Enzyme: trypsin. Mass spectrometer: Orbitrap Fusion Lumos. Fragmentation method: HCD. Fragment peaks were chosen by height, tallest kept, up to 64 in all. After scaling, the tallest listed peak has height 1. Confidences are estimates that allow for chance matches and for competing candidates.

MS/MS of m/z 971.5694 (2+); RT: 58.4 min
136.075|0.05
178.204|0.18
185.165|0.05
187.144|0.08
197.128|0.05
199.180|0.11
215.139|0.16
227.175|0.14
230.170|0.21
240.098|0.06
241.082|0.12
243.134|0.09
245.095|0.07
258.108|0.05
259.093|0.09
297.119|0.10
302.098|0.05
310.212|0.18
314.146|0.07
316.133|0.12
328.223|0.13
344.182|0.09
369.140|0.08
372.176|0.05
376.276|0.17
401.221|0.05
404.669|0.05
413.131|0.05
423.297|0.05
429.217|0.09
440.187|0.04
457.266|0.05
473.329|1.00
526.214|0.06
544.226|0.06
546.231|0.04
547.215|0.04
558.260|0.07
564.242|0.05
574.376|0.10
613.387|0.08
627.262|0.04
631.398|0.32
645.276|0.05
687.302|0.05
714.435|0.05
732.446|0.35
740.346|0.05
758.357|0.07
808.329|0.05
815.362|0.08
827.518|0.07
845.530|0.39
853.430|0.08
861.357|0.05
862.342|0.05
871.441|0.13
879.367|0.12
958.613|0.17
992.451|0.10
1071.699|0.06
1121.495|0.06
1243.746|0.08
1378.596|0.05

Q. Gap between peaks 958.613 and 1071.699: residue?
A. A gap of 113.086 fits leucine or isoleucine (L/I), residue mass 113.084.

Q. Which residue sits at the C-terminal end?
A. K = lysine.

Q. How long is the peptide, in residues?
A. A total of 16 residues.

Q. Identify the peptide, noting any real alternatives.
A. IITLEEGDLILTGTPK[TMT6plex]
Probability: 0.99
Also possible: n/a

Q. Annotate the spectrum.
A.
  187.14 int(IT-CO)
  197.13 int(IT-H2O)
  199.18 a2
  215.14 int(IT)
  227.18 b2
  230.17 tag ion
  241.08 int(EE-H2O)
  243.13 int(LE)
  259.09 int(EE)
  302.10 int(EGD)
  310.21 b3-H2O
  328.22 b3
  344.18 int(TLE)
  372.18 int(LEE)
  376.28 y1
  423.30 b4-H2O
  457.27 int(ITLE)
  473.33 y2
  574.38 y3
  613.39 y4-H2O
  631.40 y4
  714.44 y5-H2O
  732.45 y5
  827.52 y6-H2O
  845.53 y6
  853.43 b8-H2O
  871.44 b8
  958.61 y7
  1071.70 y8
  1243.75 y10

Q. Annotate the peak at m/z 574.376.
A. m/z 574.376 is assigned as y3, that is, the last 3 residues (TPK), charge 1+.

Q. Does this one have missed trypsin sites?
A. None present.